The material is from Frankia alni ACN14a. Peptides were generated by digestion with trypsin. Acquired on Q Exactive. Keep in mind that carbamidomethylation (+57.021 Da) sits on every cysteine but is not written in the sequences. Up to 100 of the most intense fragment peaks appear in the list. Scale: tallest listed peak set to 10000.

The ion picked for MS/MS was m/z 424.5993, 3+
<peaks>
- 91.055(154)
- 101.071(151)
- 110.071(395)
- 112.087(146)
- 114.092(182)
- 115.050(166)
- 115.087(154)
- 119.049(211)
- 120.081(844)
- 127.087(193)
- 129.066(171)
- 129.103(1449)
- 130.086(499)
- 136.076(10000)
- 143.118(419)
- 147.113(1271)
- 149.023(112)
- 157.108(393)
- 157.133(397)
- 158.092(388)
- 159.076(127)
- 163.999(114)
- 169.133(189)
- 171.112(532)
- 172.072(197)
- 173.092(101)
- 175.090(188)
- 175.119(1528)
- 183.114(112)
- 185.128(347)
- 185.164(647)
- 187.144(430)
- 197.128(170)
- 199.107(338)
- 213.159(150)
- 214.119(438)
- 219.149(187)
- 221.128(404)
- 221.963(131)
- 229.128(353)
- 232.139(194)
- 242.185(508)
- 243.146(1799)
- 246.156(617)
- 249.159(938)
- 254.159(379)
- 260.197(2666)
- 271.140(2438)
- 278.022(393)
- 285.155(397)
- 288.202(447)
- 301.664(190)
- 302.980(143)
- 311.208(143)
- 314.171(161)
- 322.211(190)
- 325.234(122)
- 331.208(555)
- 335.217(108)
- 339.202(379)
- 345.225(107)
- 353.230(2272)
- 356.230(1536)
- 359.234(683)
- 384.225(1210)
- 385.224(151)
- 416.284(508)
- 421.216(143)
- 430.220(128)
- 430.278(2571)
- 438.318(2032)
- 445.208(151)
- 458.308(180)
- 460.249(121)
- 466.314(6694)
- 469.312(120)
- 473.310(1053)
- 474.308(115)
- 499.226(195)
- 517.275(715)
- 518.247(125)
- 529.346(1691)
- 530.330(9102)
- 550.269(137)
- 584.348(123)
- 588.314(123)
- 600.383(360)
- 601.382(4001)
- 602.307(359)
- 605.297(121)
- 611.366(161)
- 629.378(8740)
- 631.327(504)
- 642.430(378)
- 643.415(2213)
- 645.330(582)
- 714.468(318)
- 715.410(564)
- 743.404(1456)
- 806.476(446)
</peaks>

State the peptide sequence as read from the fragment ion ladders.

Precursor at m/z 424.5993 and 3+, hence neutral mass 1270.776 Da.

y fragments, read from the C-terminus, starting with one water and one proton (19.018):
y1 147.113: +128.095 = K
y2 260.197: +113.084 = L/I
y? 416.284: +156.087 = perhaps R, or G + V (order unknown)
y? 473.310: +57.026 = G
y? 530.330: +57.020 = G
y? 643.415: +113.085 = L/I
y? 806.476: +163.061 = Y
MH+ exceeds the last y ion by 465.31, corresponding to a stretch that the mass alone does not identify

Reading from the N-terminal end, the b series starts at a proton (1.007):
b2 254.159: +253.152 = perhaps P + R (order unknown)
b3 353.230: +99.071 = V
b4 466.314: +113.084 = L/I
b5 629.378: +163.064 = Y

From these steps alone: [253.152 Da]VLYLGG[156.087 Da]LK. L stands for leucine or isoleucine, which have the same mass.

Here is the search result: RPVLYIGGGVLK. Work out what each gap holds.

RP accounts for the 253.152 gap (calc. 253.154).
GV accounts for the 156.087 gap (calc. 156.090).
The whole peptide comes to 1270.776 Da, against 1270.776 measured.

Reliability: 99%
Identified fragments:
112.087 → imm R-17
115.050 → internal GG
129.103 → y1-18
130.086 → y1-17
136.076 → imm Y
143.118 → internal IG-28
147.113 → y1
169.133 → internal PV-28
171.112 → internal IG
172.072 → internal GGG
185.164 → internal VL-28
197.128 → internal PV
213.159 → internal VL
214.119 → internal GGV
242.185 → y2-18
254.159 → b2
260.197 → y2
271.140 → internal GGGV
285.155 → internal IGGG
322.211 → y7^2
325.234 → a3
335.217 → b3-18
353.230 → b3
416.284 → y4
438.318 → a4
466.314 → b4
473.310 → y5
530.330 → y6
601.382 → a5
611.366 → b5-18
629.378 → b5
643.415 → y7
806.476 → y8